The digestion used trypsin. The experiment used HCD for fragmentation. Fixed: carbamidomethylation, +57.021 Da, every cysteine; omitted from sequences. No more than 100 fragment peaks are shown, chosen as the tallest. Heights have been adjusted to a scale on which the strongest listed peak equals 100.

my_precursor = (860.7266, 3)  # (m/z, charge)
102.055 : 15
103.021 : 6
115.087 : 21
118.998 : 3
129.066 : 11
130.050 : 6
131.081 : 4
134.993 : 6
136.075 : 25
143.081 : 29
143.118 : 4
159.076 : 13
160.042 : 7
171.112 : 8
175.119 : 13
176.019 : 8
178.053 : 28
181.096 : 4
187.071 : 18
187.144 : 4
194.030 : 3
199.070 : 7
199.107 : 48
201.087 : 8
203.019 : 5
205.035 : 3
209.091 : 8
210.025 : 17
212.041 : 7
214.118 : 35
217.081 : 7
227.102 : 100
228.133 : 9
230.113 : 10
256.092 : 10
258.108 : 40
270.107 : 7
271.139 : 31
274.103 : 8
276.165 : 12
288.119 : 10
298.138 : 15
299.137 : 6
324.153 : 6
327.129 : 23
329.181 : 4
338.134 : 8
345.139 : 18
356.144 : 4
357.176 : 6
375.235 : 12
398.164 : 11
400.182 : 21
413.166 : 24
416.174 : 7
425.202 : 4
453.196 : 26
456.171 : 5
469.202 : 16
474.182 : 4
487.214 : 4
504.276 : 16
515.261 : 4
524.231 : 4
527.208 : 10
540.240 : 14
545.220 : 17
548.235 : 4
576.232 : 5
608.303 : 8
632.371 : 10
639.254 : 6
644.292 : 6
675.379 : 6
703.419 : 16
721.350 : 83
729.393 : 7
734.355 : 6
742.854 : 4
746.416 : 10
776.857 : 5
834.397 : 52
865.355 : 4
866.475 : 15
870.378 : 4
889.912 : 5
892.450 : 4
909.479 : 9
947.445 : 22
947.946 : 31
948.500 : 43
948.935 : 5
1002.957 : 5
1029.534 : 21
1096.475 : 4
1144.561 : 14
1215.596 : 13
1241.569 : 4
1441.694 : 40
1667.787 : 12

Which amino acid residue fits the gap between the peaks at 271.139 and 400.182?
A residue mass of 129.043, that of glutamate (E), matches the observed gap of 129.043.

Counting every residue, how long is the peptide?
The peptide is 23 residues long.

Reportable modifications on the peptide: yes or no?
Yes. What should be reported: carbamylation on the N-terminus.

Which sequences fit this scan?
  [+43.0058]-VAGESAEPEPEPEADYYAKEVTR (very strong, 99%)

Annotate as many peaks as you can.
ion	m/z
y1	175.12
y2	276.17
y3	375.24
y4	504.28
y5	632.37
y7	866.48
y8	1029.53
y9	1144.56
y10	1215.60
y10++	608.30
y12	1441.69
y12++	721.35
y14	1667.79
y14++	834.40
y16++	947.45
b1	143.08
b2	214.12
b3	271.14
b4	400.18
b5	487.21
y15-H2O++	889.91
y17-H2O++	1002.96
b5-H2O	469.20
b6-H2O	540.24
a1	115.09
internal AG	129.07
internal SA-CO	131.08
internal SA	159.08
internal GE	187.07
internal ES-H2O	199.07
internal EP-CO	199.11
internal AE	201.09
internal EP-H2O	209.09
internal ES	217.08
internal EP	227.10
internal GES-H2O	256.09
internal AGE	258.11
internal ESA-H2O	270.11
internal GES	274.10
internal ESA	288.12
internal AEP	298.14
internal PEP	324.15
internal AKE	329.18
internal EPE-H2O	338.13
internal AGES	345.14
internal EPE	356.14
internal PEAD	413.17
internal EPEP	453.20
internal PEPEA	524.23
internal PEADY	576.23
immonium E	102.06
immonium Y	136.08
y16++ isotope	947.95

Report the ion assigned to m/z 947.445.
The peak at m/z 947.445 is y16++: the last 16 residues (PEPEPEADYYAKEVTR), charge 2+.

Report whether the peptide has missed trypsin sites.
1 missed: after K19.